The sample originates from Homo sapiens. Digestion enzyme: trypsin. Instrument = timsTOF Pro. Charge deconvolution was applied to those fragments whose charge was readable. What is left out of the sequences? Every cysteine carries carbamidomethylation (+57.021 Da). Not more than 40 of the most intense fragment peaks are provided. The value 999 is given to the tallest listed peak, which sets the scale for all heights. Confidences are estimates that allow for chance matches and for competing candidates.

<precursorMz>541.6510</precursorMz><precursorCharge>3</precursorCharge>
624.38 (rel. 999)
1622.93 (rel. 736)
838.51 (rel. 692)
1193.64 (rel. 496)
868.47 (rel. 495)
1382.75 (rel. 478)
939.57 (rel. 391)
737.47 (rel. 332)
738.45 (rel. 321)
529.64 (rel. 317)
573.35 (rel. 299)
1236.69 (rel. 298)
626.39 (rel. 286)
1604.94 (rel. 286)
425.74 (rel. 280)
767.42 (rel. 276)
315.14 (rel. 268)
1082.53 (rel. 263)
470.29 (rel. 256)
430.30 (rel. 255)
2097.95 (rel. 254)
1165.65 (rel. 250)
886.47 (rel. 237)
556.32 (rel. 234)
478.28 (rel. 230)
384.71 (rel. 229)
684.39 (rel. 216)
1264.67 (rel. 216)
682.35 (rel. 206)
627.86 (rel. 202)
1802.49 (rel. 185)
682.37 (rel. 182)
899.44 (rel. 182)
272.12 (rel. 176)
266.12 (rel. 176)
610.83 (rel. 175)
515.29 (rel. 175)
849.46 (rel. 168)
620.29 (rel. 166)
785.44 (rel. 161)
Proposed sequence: KLQWQTTLGHAVLK (0.99)
Elemental formula: C75H123N21O19
Theoretical neutral mass: 1621.9304 Da
Error: +0.5 ppm
Share of listed intensity explained: 59%
Bond coverage: 8 of 13
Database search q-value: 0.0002
Organism: Homo sapiens
Assignments: {"266.12": "int(GHA)", "384.71": "b6-NH3++", "430.30": "y4", "470.29": "y9++", "556.32": "b4", "624.38": "y6", "682.37": "b12++", "684.39": "b5", "737.47": "y7", "767.42": "b6-H2O", "785.44": "b6", "838.51": "y8", "868.47": "b7-H2O", "886.47": "b7", "939.57": "y9", "1165.65": "a10", "1193.64": "b10", "1236.69": "y11-NH3", "1264.67": "b11", "1622.93": "precursor"}